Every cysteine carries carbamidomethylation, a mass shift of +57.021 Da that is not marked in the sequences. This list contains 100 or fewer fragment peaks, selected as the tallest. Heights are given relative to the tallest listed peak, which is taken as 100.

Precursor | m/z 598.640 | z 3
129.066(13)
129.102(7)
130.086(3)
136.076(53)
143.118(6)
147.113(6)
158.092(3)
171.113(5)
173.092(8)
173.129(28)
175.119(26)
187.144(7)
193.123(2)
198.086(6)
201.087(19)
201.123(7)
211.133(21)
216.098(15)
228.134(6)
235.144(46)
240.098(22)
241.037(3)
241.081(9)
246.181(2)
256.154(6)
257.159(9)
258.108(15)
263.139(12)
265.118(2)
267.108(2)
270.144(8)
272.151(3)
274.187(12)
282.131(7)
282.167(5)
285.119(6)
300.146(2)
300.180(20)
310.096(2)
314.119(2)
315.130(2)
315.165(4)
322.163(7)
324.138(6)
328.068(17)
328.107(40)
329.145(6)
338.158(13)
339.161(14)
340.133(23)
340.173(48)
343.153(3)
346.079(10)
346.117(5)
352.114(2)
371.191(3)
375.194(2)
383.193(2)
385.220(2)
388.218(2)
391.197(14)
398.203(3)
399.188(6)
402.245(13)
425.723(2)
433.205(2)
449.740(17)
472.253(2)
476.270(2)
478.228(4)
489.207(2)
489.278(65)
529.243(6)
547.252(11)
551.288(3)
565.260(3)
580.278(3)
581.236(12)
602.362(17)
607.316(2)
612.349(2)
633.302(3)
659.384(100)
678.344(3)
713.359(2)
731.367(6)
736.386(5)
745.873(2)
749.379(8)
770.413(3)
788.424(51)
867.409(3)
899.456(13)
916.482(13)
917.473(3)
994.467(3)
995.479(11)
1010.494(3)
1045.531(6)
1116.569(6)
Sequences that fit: {"YVQSSIAEQEGLSQVR": 0.99}
PTMs: none | Chemical formula: C76H124N22O28 | Cleavages seen: 14 of 15 | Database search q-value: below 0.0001 | Source protein: Molybdopterin oxidoreductase, iron-sulfur binding subunit (MXAN_6079, Q1CZF9) | Residues: 432-447 | Protein's organism: Myxococcus xanthus
Interpreted peaks: 136.076 [immonium Y], 143.118 [internal GL-CO], 158.092 [y1-NH3], 171.113 [internal GL], 173.092 [internal AE-CO], 173.129 [internal SI-CO], 175.119 [y1], 198.086 [internal QS-H2O], 201.087 [internal AE], 201.123 [internal SI], 216.098 [internal QS], 228.134 [internal VQ], 235.144 [a2], 240.098 [internal EQ-H2O], 257.159 [y2-NH3], 258.108 [internal EQ], 263.139 [b2], 274.187 [y2], 315.130 [internal QEG], 315.165 [internal VQS], 329.145 [internal AEQ], 385.220 [y3-NH3], 391.197 [b3], 402.245 [y3], 449.740 [y8-H2O++], 472.253 [y4-NH3], 478.228 [b4], 489.278 [y4], 547.252 [b5-H2O], 565.260 [b5], 602.362 [y5], 659.384 [y6], 678.344 [b6], 731.367 [b7-H2O], 749.379 [b7], 770.413 [y7-H2O], 788.424 [y7], 899.456 [y8-NH3], 916.482 [y8], 1045.531 [y9], 1116.569 [y10]

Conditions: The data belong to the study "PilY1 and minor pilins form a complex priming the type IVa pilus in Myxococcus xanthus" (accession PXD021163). The analysed material came from Myxococcus xanthus DK 1622. Sample details: strain: DK1622 derivative. The sample was digested using trypsin. Acquisition instrument: Q Exactive.